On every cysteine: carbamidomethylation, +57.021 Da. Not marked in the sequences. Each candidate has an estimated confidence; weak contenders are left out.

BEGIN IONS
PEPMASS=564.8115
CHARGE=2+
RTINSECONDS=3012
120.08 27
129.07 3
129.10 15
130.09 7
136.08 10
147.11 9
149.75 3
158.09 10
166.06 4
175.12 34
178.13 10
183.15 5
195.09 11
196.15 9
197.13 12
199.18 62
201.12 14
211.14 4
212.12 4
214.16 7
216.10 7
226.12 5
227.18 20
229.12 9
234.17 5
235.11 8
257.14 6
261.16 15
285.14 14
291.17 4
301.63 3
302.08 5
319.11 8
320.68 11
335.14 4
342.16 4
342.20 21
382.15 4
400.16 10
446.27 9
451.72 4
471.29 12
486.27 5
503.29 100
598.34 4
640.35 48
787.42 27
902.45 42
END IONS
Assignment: LIDFHGGTLR, 99%
Modifications: none | Cleavages seen: 6 of 9 | Organism: Proteus mirabilis | Order not shown by the fragments: G7-L9
Peak annotations: 120.08 imm F | 158.09 y1-NH3 | 175.12 y1 | 195.09 internal HG | 199.18 a2 | 201.12 internal ID-CO | 216.10 internal GGT | 227.18 b2 | 229.12 internal ID | 257.14 internal FH-CO | 285.14 internal FH | 320.68 y6 2+ | 342.20 b3 | 400.16 internal DFH | 446.27 y4 | 451.72 y8 2+ | 486.27 y5-NH3 | 503.29 y5 | 640.35 y6 | 787.42 y7 | 902.45 y8

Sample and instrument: Organisms in this study: Candida albicans and Proteus mirabilis HI4320. The sample: strain: HI4320; medium: KBM cell culture medium; treatment: none (unconditioned medium); time: 5 h. Enzyme: trypsin. Spectrometer: Q Exactive HF.